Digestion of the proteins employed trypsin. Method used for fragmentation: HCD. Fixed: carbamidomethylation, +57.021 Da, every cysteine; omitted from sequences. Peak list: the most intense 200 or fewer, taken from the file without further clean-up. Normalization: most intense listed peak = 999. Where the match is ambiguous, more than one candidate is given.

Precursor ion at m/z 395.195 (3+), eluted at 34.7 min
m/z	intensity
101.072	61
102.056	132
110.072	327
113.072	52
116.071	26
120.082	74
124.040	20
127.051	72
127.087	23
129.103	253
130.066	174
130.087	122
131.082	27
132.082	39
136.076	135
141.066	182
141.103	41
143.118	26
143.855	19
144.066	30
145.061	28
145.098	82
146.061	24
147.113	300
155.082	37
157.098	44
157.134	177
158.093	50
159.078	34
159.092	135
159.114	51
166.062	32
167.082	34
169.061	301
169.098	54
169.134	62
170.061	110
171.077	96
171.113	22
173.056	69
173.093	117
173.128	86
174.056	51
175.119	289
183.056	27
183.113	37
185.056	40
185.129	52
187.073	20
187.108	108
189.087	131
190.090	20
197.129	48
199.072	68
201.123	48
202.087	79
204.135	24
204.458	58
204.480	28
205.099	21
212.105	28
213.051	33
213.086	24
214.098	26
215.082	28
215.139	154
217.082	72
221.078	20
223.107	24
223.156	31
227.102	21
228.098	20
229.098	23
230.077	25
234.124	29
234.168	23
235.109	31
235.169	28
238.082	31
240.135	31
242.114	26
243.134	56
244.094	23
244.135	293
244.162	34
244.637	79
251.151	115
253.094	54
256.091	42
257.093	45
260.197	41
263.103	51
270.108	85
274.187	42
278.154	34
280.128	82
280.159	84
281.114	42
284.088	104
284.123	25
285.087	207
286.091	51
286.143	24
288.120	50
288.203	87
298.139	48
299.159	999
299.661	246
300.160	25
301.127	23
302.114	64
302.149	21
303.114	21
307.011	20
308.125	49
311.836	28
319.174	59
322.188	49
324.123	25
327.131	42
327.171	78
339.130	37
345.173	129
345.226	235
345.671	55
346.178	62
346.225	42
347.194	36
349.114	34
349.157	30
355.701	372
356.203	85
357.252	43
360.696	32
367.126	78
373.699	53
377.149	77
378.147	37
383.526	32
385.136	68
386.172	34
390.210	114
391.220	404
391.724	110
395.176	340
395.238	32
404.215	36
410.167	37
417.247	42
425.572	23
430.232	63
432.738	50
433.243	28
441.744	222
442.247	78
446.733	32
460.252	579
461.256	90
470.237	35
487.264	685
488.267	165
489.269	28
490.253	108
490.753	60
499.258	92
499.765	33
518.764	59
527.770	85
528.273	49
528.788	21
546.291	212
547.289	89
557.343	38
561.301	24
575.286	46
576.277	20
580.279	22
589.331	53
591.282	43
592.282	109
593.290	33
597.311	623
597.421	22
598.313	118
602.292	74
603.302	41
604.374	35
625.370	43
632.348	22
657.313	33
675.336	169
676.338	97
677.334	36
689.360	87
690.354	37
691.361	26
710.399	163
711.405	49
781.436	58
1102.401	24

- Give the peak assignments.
  175.119 y1+ +R, 274.187 y2+ +V, 345.226 y3+ +A, 460.252 y4+ +D, 597.311 y5+ +H, 299.159 y5++, 710.399 y6+ +L, 355.701 y6++, 781.436 y7+ +A, 391.220 y7++, 441.744 y8++ +T, 499.258 y9++ +D, 527.770 y10++ +G, 187.073 b2+ +EG, 158.093 y1-NH3+, 580.279 y5-NH3+, 432.738 y8-H2O++, 490.253 y9-H2O++, 518.764 y10-H2O++, 169.061 b2-H2O+, 284.088 b3-H2O+, 385.136 b4-H2O+, 102.056 a1+, 159.078 a2+, 143.118 internal-AV-CO, 145.061 internal-GD-CO, 145.098 internal-TA-CO, 155.082 internal-TA-H2O, 157.134 internal-AL-CO, 171.113 internal-AV, 173.056 internal-GD, 173.093 internal-TA, 185.129 internal-AL, 189.087 internal-DT-CO, 199.072 internal-DT-H2O, 217.082 internal-DT, 223.156 internal-LH-CO, 251.151 internal-LH, 253.094 internal-HD, 270.108 internal-DTA-H2O, 286.143 internal-DAV, 288.120 internal-DTA, 322.188 internal-ALH, 110.072 immonium H, 190.090 internal-DT-CO isotope, 299.661 y5++ isotope, 300.160 y5++ 2nd isotope, 356.203 y6++ isotope, 391.724 y7++ isotope, 433.243 y8-H2O++ isotope, 442.247 y8++ isotope, 461.256 y4+ isotope, 490.753 y9-H2O++ isotope, 499.765 y9++ isotope, 528.273 y10++ isotope, 598.313 y5+ isotope, 711.405 y6+ isotope

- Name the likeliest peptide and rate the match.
  EGDTALHDAVR (prob. 0.99)

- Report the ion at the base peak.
  That's y5++ at m/z 299.159, in other words the last 5 residues (HDAVR), charge 2+.

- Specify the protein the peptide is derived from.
  Ankyrin repeat domain-containing protein 2 (ANKRD2, Q9GZV1), residues 279 to 289.